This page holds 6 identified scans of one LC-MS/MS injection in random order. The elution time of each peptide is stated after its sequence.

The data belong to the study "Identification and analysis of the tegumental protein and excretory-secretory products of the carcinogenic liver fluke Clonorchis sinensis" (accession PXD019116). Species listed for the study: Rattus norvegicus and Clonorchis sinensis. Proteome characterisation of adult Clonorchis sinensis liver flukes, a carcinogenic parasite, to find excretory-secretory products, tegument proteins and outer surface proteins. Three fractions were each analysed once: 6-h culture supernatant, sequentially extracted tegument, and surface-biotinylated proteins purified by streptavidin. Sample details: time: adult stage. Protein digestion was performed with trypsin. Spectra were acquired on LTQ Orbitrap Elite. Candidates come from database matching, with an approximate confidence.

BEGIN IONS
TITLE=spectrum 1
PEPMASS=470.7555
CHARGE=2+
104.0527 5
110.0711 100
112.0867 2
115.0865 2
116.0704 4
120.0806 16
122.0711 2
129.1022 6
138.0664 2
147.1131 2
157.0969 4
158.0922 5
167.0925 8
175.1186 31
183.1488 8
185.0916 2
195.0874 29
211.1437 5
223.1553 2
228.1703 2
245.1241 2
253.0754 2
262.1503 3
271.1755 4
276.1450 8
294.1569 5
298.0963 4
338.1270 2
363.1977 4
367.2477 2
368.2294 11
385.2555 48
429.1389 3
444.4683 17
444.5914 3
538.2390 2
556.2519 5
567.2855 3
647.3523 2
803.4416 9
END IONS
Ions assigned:
m/z 110.0711: imm. H
m/z 112.0867: imm. R-NH3
m/z 120.0806: imm. F
m/z 129.1022: int. GV-CO
m/z 157.0969: int. GV
m/z 158.0922: y(1)-NH3
m/z 167.0925: a(2)
m/z 175.1186: y(1)
m/z 183.1488: int. PL-CO
m/z 195.0874: b(2)
m/z 211.1437: int. PL
m/z 271.1755: y(2)-NH3
m/z 276.1450: b(3)-H2O
m/z 294.1569: b(3)
m/z 367.2477: y(3)-H2O
m/z 368.2294: y(3)-NH3
m/z 385.2555: y(3)
m/z 538.2390: b(5)-H2O
m/z 556.2519: b(5)
m/z 647.3523: y(5)
m/z 803.4416: y(7)
Top hit: HGVFDPLR
Certainty: 0.99
Elution time: 13.1 minutes

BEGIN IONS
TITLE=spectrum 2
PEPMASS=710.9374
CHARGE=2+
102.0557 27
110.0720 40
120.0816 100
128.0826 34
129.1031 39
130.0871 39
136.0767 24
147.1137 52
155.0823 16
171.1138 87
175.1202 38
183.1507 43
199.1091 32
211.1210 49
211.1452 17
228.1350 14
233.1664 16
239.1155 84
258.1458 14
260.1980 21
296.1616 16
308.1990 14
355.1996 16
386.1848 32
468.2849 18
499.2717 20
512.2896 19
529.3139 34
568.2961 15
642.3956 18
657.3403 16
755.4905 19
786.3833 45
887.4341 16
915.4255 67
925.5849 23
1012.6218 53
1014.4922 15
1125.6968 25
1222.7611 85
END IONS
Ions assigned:
m/z 171.1138: a(2)
m/z 175.1202: y(1)
m/z 199.1091: b(2)
m/z 258.1458: int. LSG
m/z 296.1616: b(3)
m/z 308.1990: int. PPL
m/z 355.1996: int. PLSG
m/z 468.2849: int. PLSGL
m/z 512.2896: y(5)-NH3
m/z 529.3139: y(5)
m/z 642.3956: y(6)
m/z 755.4905: y(7)
m/z 925.5849: y(9)
m/z 1012.6218: y(10)
m/z 1125.6968: y(11)
m/z 1222.7611: y(12)
Top hit: TPPLSGLILPGVTR
Certainty: 0.99
Elution time: 33.2 minutes

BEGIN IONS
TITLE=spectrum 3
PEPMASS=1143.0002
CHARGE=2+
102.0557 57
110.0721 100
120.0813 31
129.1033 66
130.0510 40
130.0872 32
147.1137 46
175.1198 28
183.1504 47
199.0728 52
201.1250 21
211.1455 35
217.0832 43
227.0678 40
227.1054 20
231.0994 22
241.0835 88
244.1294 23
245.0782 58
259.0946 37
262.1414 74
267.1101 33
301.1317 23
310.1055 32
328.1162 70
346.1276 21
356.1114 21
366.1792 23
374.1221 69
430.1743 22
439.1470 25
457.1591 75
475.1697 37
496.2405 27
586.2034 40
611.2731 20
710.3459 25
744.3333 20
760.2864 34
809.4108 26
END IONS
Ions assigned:
m/z 102.0557: a(1)
m/z 110.0721: imm. H
m/z 120.0813: imm. F
m/z 129.1033: y(1)-H2O
m/z 130.0510: b(1)
m/z 130.0872: y(1)-NH3
m/z 147.1137: y(1)
m/z 199.0728: int. DT-H2O
m/z 217.0832: int. DT
m/z 227.0678: int. ED-H2O
m/z 231.0994: a(2)
m/z 241.0835: b(2)-H2O
m/z 244.1294: y(2)-H2O
m/z 245.0782: int. ED
m/z 259.0946: b(2)
m/z 262.1414: y(2)
m/z 267.1101: int. HE
m/z 301.1317: int. YH
m/z 346.1276: a(3)
m/z 356.1114: b(3)-H2O
m/z 366.1792: int. HEV
m/z 374.1221: b(3)
m/z 430.1743: int. YHE
m/z 457.1591: b(4)-H2O
m/z 475.1697: b(4)
m/z 496.2405: y(4)
m/z 586.2034: b(5)-H2O
m/z 611.2731: y(5)
m/z 710.3459: y(6)
m/z 809.4108: y(7)
Top hit: [Acetyl]-SEDTEIDTNYHEVVDSFDK
Certainty: 0.99
Elution time: 35.2 minutes

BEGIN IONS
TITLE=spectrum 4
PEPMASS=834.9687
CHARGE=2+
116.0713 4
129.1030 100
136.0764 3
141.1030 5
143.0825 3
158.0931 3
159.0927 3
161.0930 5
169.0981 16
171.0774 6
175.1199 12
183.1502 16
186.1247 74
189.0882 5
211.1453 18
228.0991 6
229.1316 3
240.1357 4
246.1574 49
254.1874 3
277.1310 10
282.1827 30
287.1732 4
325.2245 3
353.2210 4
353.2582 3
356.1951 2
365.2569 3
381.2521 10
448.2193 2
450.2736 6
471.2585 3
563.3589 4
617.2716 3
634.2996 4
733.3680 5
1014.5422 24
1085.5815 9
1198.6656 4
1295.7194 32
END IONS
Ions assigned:
m/z 158.0931: y(1)-NH3
m/z 159.0927: imm. W
m/z 161.0930: a(2)
m/z 171.0774: b(2)-H2O
m/z 175.1199: y(1)
m/z 189.0882: b(2)
m/z 228.0991: b(3)-H2O
m/z 229.1316: y(2)-NH3
m/z 240.1357: int. APA
m/z 246.1574: y(2)
m/z 282.1827: int. PLA
m/z 287.1732: int. TGK
m/z 353.2210: int. LAPA
m/z 356.1951: b(4)-H2O
m/z 381.2521: int. PAIV
m/z 448.2193: y(4)
m/z 450.2736: int. PLAPA
m/z 471.2585: b(5)
m/z 563.3589: int. PLAPAI
m/z 617.2716: y(5)-NH3
m/z 634.2996: y(5)
m/z 733.3680: y(6)
m/z 1014.5422: y(9)
m/z 1085.5815: y(10)
m/z 1198.6656: y(11)
m/z 1295.7194: y(12)
Top hit: STGKPLAPAIVWSDAR
Certainty: 0.99
Elution time: 19.1 minutes

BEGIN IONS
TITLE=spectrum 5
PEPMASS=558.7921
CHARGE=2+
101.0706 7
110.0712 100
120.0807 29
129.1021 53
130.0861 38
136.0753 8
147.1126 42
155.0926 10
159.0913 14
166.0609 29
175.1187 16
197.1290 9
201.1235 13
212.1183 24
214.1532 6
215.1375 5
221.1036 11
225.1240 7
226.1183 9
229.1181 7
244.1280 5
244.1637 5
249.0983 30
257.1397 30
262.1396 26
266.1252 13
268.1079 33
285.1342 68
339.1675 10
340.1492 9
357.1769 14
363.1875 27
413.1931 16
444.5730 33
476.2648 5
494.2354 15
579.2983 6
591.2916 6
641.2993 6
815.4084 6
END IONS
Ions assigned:
m/z 101.0706: imm. Q
m/z 110.0712: imm. H
m/z 120.0807: imm. F
m/z 129.1021: y(1)-H2O
m/z 130.0861: y(1)-NH3
m/z 147.1126: y(1)
m/z 197.1290: int. IT-H2O
m/z 201.1235: int. LD-CO
m/z 215.1375: int. IT
m/z 229.1181: int. LD
m/z 244.1280: y(2)-H2O
m/z 257.1397: a(2)
m/z 262.1396: y(2)
m/z 266.1252: int. HQ
m/z 285.1342: b(2)
m/z 357.1769: int. QLD
m/z 363.1875: y(3)
m/z 413.1931: b(3)
m/z 494.2354: int. HQLD
m/z 591.2916: y(5)
m/z 641.2993: b(5)
m/z 815.4084: y(7)-NH3
Top hit: FHQLDITDK
Certainty: 0.99
Elution time: 10.5 minutes

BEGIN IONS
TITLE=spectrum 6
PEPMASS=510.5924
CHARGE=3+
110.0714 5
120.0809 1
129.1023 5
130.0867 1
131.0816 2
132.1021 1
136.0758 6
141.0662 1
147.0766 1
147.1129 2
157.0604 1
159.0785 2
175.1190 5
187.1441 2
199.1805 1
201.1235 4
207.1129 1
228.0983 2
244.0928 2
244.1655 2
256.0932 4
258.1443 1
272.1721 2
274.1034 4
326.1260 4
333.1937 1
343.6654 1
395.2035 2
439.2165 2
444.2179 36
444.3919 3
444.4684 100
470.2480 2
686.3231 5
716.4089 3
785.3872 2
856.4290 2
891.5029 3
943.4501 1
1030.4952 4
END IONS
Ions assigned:
m/z 110.0714: imm. H
m/z 131.0816: a(2)
m/z 141.0662: b(2)-H2O
m/z 159.0785: b(2)
m/z 175.1190: y(1)
m/z 256.0932: b(3)-H2O
m/z 274.1034: b(3)
m/z 333.1937: y(3)
m/z 343.6654: y(6)^2
m/z 470.2480: y(4)
m/z 686.3231: y(6)
m/z 785.3872: y(7)
m/z 856.4290: y(8)
m/z 943.4501: y(9)
m/z 1030.4952: y(10)
Top hit: ASDLISSAVSEHSAR
Certainty: 0.99
Elution time: 12.2 minutes